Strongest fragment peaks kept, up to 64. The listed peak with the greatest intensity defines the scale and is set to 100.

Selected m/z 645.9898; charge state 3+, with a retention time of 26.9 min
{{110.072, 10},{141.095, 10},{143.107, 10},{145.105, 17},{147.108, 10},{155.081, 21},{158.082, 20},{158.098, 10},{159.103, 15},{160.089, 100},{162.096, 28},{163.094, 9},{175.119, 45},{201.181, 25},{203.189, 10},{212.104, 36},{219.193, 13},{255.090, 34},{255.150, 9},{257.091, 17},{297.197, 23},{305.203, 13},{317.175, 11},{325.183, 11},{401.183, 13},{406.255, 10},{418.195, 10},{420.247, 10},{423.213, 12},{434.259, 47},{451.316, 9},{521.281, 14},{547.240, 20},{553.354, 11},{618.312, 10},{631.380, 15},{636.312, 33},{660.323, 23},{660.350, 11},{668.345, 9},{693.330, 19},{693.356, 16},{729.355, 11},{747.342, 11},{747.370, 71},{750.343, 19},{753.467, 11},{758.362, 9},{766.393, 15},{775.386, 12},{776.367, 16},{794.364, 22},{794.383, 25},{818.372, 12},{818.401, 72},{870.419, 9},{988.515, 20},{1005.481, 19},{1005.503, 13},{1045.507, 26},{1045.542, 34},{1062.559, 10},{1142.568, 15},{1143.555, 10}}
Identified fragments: 175.119 y1, 547.240 y4, 660.323 y5, 747.370 y6, 818.401 y7, 988.515 y9, 1045.542 y10, 1142.568 y11, 434.259 b1, 521.281 b2, 636.312 b3, 693.330 b4, 794.383 b5, 1005.481 b8, 401.183 y3-NH3, 729.355 y6-H2O, 618.312 b3-H2O, 776.367 b5-H2O, 406.255 a1, 766.393 a5, 155.081 internal PG, 212.104 internal PGG
Hits:
#1 (+304.21)-ESDGTPGGLASLENER | 99%
Precursor mass error: -0.6 ppm
Bonds covered: 13 of 15
From protein: Sorbin and SH3 domain-containing protein 1 (Sorbs1, Q62417)
Residues: 431-446
Taxon: Mus musculus
Stretches of unproven order: E13-E15

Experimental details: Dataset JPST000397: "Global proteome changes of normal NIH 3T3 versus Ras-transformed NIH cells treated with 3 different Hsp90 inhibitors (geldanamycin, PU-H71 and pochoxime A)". Source species: Mus musculus. Sample details: material: cultured fibroblast cells; time: 24 h treatment; medium: DMEM with 10% fetal bovine serum; mixed in run: normal NIH-3T3 and Ras-transformed NIH-3T3 cells treated with vehicle (DMSO), geldanamycin, PU-H71 or pochoxime A. Enzymatic digestion was performed using trypsin. The instrument used was TripleTOF 5600.